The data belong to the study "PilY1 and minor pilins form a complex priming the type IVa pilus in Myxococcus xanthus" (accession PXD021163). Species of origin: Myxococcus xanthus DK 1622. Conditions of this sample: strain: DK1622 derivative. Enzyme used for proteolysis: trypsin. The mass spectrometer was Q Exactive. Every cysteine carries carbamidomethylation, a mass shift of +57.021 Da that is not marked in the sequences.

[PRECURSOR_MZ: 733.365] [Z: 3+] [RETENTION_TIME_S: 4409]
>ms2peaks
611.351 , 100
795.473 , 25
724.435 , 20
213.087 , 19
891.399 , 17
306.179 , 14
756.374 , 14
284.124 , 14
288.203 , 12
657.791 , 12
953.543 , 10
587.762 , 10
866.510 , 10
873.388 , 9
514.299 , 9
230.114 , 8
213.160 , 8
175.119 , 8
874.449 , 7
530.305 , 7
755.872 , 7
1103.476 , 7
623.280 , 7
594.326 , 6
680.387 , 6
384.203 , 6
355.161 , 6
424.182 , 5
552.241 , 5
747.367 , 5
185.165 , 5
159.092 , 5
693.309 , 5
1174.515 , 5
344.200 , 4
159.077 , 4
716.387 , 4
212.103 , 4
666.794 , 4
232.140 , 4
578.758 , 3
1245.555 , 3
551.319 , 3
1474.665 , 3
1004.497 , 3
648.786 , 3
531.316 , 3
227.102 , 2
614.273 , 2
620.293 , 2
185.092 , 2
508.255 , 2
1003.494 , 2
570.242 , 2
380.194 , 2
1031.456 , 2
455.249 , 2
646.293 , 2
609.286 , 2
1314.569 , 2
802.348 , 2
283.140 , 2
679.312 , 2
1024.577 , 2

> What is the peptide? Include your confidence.
  FVHFDSSAPDAASAALPPELR, probability 0.99

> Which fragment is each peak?
175.119 y1
288.203 y2
514.299 y4
611.351 y5
306.179 y5^2
724.435 y6
795.473 y7
866.510 y8
953.543 y9
1024.577 y10
384.203 b3
646.293 b5
891.399 b8
1103.476 b10
552.241 b10^2
1174.515 b11
587.762 b11^2
1245.555 b12
623.280 b12^2
666.794 b13^2
1474.665 b15
594.326 y5-NH3
802.348 b7-H2O
873.388 b8-H2O
578.758 b11-H2O^2
614.273 b12-H2O^2
1314.569 b13-H2O
657.791 b13-H2O^2
693.309 b14-H2O^2
1003.494 b20-H2O^2
159.077 int SA
185.092 int PD-CO
212.103 int AAS-H2O
213.087 int PD
227.102 int PE
230.114 int AAS
284.124 int APD
355.161 int APDA

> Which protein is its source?
Lipoprotein (MXAN_4900, Q1D2R6), residues 249 to 269.

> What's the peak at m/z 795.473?
It is y7 at m/z 795.473: the last 7 residues (ALPPELR), charge 1+.

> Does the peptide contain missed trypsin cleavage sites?
Zero missed sites.

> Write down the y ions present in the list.
y1, y2, y4, y5, y6, y7, y8, y9 and y10.